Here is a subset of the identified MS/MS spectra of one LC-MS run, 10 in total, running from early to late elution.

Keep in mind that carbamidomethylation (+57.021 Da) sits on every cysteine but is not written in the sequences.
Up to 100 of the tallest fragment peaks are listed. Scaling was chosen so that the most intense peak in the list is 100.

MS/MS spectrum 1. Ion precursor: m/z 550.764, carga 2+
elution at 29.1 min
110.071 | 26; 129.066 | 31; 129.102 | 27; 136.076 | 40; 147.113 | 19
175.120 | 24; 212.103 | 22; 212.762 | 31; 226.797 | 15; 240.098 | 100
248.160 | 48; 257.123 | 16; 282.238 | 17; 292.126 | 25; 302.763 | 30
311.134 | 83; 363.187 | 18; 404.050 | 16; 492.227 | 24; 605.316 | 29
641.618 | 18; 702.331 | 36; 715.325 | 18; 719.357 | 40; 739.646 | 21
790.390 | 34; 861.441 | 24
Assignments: {"y1": 147.113, "y2": 248.160, "y3": 363.187, "y4": 492.227, "y5": 605.316, "y6": 719.357, "y7": 790.390, "y8": 861.441, "b2": 240.098, "b3": 311.134, "y1-H2O": 129.102, "y6-NH3": 702.331, "a2": 212.103, "internal-AAN": 257.123}
Candidate: [Gln->pyro-Glu]-QQAANLEDTK
Match confidence: 0.99
Modified residues: cyclisation to pyroglutamate on the N-terminus
Matched intensity: 63%
Bonds covered: 8 of 9
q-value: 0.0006
Neutral mass: 1099.513 Da
Order taken from the database: Q1-Q2

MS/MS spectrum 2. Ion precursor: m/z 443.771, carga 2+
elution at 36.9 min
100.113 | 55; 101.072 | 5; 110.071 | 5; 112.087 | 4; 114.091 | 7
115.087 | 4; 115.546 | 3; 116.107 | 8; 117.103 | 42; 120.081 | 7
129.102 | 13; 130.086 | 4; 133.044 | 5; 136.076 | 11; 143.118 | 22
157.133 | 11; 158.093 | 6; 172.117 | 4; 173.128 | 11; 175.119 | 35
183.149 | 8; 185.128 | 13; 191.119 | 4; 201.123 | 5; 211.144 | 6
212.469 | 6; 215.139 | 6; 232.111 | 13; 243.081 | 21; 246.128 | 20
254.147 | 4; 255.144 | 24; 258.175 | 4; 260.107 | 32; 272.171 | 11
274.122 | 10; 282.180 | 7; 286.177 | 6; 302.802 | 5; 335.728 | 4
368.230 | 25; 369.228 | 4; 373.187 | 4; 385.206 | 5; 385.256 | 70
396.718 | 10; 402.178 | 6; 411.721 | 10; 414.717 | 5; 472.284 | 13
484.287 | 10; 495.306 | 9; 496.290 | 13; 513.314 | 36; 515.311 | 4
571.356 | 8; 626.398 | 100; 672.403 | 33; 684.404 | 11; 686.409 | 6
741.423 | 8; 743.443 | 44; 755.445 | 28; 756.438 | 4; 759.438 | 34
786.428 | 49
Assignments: {"y1": 175.119, "y2": 272.171, "y3": 385.256, "y4": 472.284, "y6": 686.409, "b2": 201.123, "y1-NH3": 158.093, "y2-NH3": 255.144, "y3-NH3": 368.230, "y7-H2O": 755.445, "a2": 173.128, "imm R-NH3": 112.087}
Candidate: LSTLSLPR
Match confidence: 0.95
Modified residues: none
Matched intensity: 23%
Bonds covered: 5 of 7
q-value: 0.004
Neutral mass: 885.527 Da
Order taken from the database: L1-S2, T3-L4

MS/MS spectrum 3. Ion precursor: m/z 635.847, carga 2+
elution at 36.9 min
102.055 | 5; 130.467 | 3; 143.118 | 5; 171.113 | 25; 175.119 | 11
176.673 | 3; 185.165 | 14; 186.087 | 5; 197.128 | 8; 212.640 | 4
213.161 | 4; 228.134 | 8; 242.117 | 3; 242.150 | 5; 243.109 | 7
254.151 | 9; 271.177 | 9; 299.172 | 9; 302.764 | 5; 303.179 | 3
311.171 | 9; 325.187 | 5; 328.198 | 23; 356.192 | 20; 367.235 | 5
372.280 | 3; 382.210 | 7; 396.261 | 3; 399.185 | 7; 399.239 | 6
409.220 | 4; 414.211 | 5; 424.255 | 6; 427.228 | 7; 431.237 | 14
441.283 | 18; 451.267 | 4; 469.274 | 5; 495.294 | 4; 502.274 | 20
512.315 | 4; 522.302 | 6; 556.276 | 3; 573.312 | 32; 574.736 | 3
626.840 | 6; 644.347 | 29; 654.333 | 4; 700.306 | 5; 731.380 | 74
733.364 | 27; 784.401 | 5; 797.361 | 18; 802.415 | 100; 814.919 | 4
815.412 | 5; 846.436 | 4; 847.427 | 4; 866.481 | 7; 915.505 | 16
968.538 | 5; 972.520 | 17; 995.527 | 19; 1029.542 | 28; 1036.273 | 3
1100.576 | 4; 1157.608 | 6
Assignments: {"y1": 175.119, "y2": 303.179, "y4": 431.237, "y5": 502.274, "y6": 573.312, "y7": 644.347, "y8": 731.380, "y9": 802.415, "y10": 915.505, "y11": 972.520, "y12": 1029.542, "y13": 1100.576, "y14": 1157.608, "b2": 171.113, "b3": 242.150, "b4": 299.172, "b5": 356.192, "b6": 469.274, "y4-NH3": 414.211, "y9-H2O": 784.401, "b6-H2O": 451.267, "b7-H2O": 522.302, "a2": 143.118, "a4": 271.177, "a5": 328.198, "a6": 441.283, "precursor-H2O^2": 626.840, "internal-GAG": 186.087, "internal-GGL": 228.134, "internal-GAGG": 243.109}
Candidate: LGAGGLASAAAGAQR
Match confidence: 0.99
Modified residues: none
Matched intensity: 68%
Bonds covered: 13 of 14
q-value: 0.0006
Neutral mass: 1269.679 Da
Order taken from the database: G12-A13

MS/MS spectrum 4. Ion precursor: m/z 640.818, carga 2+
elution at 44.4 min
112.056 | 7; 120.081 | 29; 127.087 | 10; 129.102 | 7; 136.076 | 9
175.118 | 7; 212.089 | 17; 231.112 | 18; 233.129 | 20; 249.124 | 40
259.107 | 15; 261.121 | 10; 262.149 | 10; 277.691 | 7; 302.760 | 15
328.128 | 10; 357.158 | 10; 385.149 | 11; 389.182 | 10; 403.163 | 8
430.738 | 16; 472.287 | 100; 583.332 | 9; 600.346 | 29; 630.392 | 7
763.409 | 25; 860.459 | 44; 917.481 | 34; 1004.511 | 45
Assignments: {"y1": 175.118, "y2": 262.149, "y4": 472.287, "y5": 600.346, "y6": 763.409, "y7": 860.459, "y7^2": 430.738, "y8": 917.481, "y9": 1004.511, "b2-H2O": 259.107, "b4-H2O": 403.163, "a2": 249.124, "internal-PY-CO": 233.129, "internal-PY": 261.121, "internal-PYQ": 389.182, "imm F": 120.081, "imm Y": 136.076}
Candidate: EFSGPYQPLSR
Match confidence: 0.99
Modified residues: none
Matched intensity: 78%
Bonds covered: 8 of 10
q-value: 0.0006
Neutral mass: 1279.621 Da
Order taken from the database: E1-F2, P8-L9

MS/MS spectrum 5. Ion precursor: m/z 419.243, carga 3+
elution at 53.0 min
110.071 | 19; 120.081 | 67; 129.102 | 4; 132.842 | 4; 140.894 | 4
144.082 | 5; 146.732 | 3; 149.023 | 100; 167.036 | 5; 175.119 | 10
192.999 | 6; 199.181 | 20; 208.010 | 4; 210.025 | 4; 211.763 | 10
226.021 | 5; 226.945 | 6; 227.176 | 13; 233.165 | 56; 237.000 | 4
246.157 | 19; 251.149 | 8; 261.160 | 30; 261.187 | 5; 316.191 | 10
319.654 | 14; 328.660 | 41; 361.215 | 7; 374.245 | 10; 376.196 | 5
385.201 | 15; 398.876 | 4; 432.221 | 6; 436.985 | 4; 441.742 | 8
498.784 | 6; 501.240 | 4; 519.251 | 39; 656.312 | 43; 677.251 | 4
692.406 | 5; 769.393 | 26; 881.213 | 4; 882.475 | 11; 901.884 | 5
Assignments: {"y1": 175.119, "y2": 246.157, "y4": 432.221, "y5": 519.251, "y6": 656.312, "y6^2": 328.660, "y7": 769.393, "y7^2": 385.201, "y8": 882.475, "y8^2": 441.742, "b2": 261.160, "b3": 374.245, "y5-H2O": 501.240, "y6-H2O^2": 319.654, "y7-H2O^2": 376.196, "a2": 233.165, "internal-LL-CO": 199.181, "internal-LL": 227.176, "internal-IH": 251.149, "imm H": 110.071, "imm F": 120.081}
Candidate: LFLLIHSGEAR
Match confidence: 0.99
Modified residues: none
Matched intensity: 68%
Bonds covered: 8 of 10
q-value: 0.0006
Neutral mass: 1254.707 Da
Order taken from the database: L1-F2, G8-E9

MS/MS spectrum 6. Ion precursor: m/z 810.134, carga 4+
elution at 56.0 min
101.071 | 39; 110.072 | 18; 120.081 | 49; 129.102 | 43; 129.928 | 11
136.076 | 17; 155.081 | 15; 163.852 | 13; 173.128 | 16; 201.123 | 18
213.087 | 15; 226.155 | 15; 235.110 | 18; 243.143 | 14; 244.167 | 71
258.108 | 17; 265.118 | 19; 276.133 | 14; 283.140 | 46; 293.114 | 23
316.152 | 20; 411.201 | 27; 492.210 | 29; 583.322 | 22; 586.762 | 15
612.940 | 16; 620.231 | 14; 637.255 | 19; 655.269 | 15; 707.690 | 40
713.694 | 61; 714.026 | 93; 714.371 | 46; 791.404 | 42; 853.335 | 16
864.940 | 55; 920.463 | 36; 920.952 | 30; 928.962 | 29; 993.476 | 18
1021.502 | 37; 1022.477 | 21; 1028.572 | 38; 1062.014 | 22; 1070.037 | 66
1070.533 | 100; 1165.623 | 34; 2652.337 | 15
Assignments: {"y2": 244.167, "y9": 1028.572, "y10": 1165.623, "y10^2": 583.322, "y13^2": 791.404, "y14^2": 864.940, "y15^2": 928.962, "y17^2": 1021.502, "y18^2": 1070.037, "y18^3": 713.694, "b2": 235.110, "b4": 492.210, "b5": 655.269, "y1-H2O": 129.102, "y2-H2O": 226.155, "y15-NH3^2": 920.463, "b5-H2O": 637.255, "b7-H2O": 853.335, "internal-PG": 155.081, "internal-SI-CO": 173.128, "internal-SI": 201.123, "internal-DP": 213.087, "internal-NK": 243.143, "internal-QE": 258.108, "internal-EY-CO": 265.118, "internal-QF": 276.133, "internal-PGQ": 283.140, "internal-EY": 293.114, "internal-SID": 316.152, "internal-PGQQ": 411.201, "imm Q": 101.071, "imm H": 110.072, "imm F": 120.081, "imm Y": 136.076, "y18^3 13C": 714.026, "y18^2 13C": 1070.533}
Candidate: FSQEYESIDPGQQFTWEHSNLEVNKPK
Match confidence: 0.90
Modified residues: none
Matched intensity: 82%
Bonds covered: 11 of 26
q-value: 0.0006
Neutral mass: 3236.507 Da
Order taken from the database: F1-S2, Q3-E4, E6-D9, G11-Q12, T15-E17, S19-K25, P26-K27

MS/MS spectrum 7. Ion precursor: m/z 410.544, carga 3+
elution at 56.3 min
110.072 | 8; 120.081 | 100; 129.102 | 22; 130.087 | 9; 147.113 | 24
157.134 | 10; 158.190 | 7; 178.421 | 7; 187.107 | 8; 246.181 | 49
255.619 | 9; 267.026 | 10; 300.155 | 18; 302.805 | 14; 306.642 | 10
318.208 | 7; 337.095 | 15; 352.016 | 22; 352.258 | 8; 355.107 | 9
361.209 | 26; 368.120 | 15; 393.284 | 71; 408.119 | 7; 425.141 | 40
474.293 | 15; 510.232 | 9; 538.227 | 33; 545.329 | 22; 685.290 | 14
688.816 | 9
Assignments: {"y1": 147.113, "y2": 246.181, "y3": 361.209, "y4": 474.293, "y5": 545.329, "b3": 368.120, "b4": 425.141, "b5": 538.227, "b6": 685.290, "y1-H2O": 129.102, "y1-NH3": 130.087, "a5": 510.232, "internal-ALD": 300.155, "imm H": 110.072, "imm F": 120.081}
Candidate: DDHGLFALDVK
Match confidence: 0.99
Modified residues: none
Matched intensity: 64%
Bonds covered: 8 of 10
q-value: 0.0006
Neutral mass: 1228.610 Da
Order taken from the database: D1-H3

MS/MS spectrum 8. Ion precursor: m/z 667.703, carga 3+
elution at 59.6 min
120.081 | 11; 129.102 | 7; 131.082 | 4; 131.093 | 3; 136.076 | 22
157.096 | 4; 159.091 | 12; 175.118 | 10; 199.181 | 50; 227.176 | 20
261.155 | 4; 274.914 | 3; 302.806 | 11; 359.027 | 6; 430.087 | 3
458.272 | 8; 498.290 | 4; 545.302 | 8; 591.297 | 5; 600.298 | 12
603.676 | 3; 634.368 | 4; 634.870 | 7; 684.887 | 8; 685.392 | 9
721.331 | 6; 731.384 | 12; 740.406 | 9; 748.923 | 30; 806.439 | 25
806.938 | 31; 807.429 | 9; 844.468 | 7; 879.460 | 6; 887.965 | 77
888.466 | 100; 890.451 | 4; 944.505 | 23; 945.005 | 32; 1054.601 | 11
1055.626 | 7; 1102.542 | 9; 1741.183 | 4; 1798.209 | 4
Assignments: {"y1": 175.118, "y4": 458.272, "y5": 545.302, "y6": 731.384, "y7": 844.468, "y9": 1054.601, "y11^2": 634.368, "y12^2": 684.887, "y13^2": 748.923, "y14^2": 806.439, "y15^2": 887.965, "y16^2": 944.505, "b2": 227.176, "y13-NH3^2": 740.406, "y15-NH3^2": 879.460, "a2": 199.181, "imm Y": 136.076, "imm W": 159.091, "y12^2 13C": 685.392, "y14^2 13C": 806.938, "y15^2 13C": 888.466, "y16^2 13C": 945.005}
Candidate: ILYDQTGRPILWSPVSR
Match confidence: 0.99
Modified residues: none
Matched intensity: 80%
Bonds covered: 12 of 16
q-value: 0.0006
Neutral mass: 2000.087 Da
Order taken from the database: G7-R8, P9-I10, P14-S16

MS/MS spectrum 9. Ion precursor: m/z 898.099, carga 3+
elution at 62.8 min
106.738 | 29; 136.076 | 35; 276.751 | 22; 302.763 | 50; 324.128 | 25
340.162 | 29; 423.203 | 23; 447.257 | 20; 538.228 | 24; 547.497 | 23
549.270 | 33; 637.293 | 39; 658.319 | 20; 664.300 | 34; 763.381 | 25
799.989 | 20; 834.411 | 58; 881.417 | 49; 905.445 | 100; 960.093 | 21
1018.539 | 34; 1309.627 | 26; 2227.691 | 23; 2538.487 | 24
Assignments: {"y4": 549.270, "y5": 664.300, "y6": 763.381, "y7": 834.411, "y8": 905.445, "y9": 1018.539, "b3": 324.128, "b4": 423.203, "b5": 538.228, "b6": 637.293, "b8": 881.417, "y22-NH3^2": 1309.627, "internal-PNQ": 340.162, "imm Y": 136.076}
Candidate: GEHVDVPFPNQYQYIAAVDYNPR
Match confidence: 0.99
Modified residues: none
Matched intensity: 68%
Bonds covered: 11 of 22
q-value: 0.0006
Neutral mass: 2691.275 Da
Order taken from the database: G1-H3, P7-F8, P9-Y14, Y20-R23

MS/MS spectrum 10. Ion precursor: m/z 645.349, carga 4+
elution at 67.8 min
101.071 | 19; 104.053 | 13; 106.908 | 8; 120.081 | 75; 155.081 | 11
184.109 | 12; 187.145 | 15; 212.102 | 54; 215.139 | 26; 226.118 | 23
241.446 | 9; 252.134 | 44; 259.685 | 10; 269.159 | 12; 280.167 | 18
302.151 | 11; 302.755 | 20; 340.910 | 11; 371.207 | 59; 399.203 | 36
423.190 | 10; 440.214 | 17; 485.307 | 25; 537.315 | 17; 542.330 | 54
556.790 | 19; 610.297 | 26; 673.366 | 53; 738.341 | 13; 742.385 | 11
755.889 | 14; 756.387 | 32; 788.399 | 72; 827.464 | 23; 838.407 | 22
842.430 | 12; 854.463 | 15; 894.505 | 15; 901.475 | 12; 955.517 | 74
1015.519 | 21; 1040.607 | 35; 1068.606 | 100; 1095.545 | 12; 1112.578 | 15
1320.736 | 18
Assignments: {"y4": 485.307, "y5": 542.330, "y6": 673.366, "y7": 788.399, "y8": 901.475, "y9": 1015.519, "y10": 1112.578, "y10^2": 556.790, "y14^2": 755.889, "b2": 215.139, "b7": 827.464, "b8": 955.517, "b9": 1068.606, "y10-NH3": 1095.545, "a2": 187.145, "a9": 1040.607, "internal-PG": 155.081, "internal-PN-CO": 184.109, "internal-PN": 212.102, "internal-PQ": 226.118, "internal-PPG": 252.134, "internal-PGF": 302.151, "internal-PPGF": 399.203, "internal-PNID": 440.214, "internal-PPGFPN": 610.297, "imm Q": 101.071, "imm M": 104.053, "imm F": 120.081}
Candidate: LTVLREDQLPPGFPNIDMGPQLK
Match confidence: 0.99
Modified residues: none
Matched intensity: 74%
Bonds covered: 11 of 22
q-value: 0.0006
Neutral mass: 2577.367 Da
Order taken from the database: L1-T2, V3-D7, P10-F13, P20-K23

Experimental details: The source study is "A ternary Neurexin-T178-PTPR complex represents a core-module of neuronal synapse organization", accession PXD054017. Organisms in this study: Mus musculus and Rattus norvegicus. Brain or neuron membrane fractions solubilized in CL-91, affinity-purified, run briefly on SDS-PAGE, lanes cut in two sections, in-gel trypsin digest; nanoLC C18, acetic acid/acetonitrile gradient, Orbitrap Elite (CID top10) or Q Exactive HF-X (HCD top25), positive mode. Sample conditions: genotype: T178B knockdown (shRNA); treatment: affinity purification with anti-PTPRS; method: Q Exactive HF-X, HCD top25. Protease: trypsin.